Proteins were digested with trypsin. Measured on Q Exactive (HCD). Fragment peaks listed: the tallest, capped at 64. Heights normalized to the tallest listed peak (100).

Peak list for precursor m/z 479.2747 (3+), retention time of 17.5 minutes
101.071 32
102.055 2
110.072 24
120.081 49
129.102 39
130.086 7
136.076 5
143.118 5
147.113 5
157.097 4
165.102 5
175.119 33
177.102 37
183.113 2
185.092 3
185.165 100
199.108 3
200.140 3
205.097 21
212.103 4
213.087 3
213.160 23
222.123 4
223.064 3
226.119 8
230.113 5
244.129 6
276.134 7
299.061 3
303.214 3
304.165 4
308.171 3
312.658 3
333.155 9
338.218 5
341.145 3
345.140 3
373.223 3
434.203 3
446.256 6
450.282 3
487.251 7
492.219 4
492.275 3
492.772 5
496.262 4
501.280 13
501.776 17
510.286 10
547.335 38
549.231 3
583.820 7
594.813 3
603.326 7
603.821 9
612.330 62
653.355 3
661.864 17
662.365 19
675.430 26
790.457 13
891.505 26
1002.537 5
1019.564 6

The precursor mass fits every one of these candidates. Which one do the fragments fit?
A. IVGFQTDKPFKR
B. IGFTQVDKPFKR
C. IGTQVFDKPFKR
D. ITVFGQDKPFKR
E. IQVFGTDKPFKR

Answer: A
Matches among the b and y ions: 15 for A, 8 for B, 8 for C, 8 for D and 10 for E.

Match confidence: near certain
Assignments:
ion	m/z
immonium Q	101.071
immonium F	120.081
internal VG-CO	129.102
internal VG	157.097
y1	175.119
internal GF-CO	177.102
a2	185.165
internal GF	205.097
internal QT-H2O	212.103
b2	213.160
internal QT	230.113
internal DK	244.129
internal FQ	276.134
y2	303.214
internal VGF	304.165
internal GFQ	333.155
y5 2+	338.218
internal QTD	345.140
internal KPF	373.223
internal GFQT	434.203
y7 2+	446.256
y3	450.282
y8-H2O 2+	501.280
y8-NH3 2+	501.776
y8 2+	510.286
y4	547.335
y9 2+	583.820
y10-H2O 2+	603.326
y10-NH3 2+	603.821
y10 2+	612.330
y11-NH3 2+	653.355
y11 2+	661.864
y11 2+ M+1	662.365
y5	675.430
y6	790.457
y7	891.505
y8-NH3	1002.537
y8	1019.564